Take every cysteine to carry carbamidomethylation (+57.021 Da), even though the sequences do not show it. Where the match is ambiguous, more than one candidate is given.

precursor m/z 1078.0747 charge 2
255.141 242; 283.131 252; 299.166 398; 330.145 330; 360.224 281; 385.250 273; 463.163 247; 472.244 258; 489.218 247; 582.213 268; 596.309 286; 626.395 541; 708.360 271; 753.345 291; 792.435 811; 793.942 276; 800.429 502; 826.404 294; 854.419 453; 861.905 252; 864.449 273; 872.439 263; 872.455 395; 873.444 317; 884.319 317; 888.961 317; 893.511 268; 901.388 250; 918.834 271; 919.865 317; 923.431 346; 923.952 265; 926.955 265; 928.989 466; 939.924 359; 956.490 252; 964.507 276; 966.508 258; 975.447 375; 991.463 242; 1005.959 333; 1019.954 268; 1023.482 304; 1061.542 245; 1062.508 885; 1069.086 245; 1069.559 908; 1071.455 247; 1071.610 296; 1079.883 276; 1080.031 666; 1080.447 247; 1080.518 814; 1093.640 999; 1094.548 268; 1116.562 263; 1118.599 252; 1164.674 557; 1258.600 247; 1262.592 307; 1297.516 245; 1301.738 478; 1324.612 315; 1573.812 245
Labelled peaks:
mz,ion
255.141,y2-NH3
299.166,b3
385.250,y3
626.395,y6
792.435,y15++
854.419,b8
872.455,y16++
928.989,y17++
964.507,y18++
991.463,b9
1062.508,b10
1069.086,parent-H2O++
1069.559,parent-NH3++
1093.640,y10
1164.674,y11
1301.738,y12
Match: NLALCPANHAPLQEAAVIPR [90%]
Modifications: only the fixed ones; Chemical formula: C94H155N29O27S; Theoretical neutral mass: 2154.1368 Da; Protein's organism: Mus musculus

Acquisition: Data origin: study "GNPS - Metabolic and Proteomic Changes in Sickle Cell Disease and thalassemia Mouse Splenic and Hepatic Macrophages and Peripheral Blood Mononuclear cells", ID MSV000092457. The sample material stems from Mus musculus. Conditions of this sample: material: spleen macrophages; health: beta-thalassemia; genotype: Hbbth3/+ (heterozygous beta1/beta2 globin deletion). Enzyme used for proteolysis: trypsin. These spectra were measured on timsTOF Pro 2.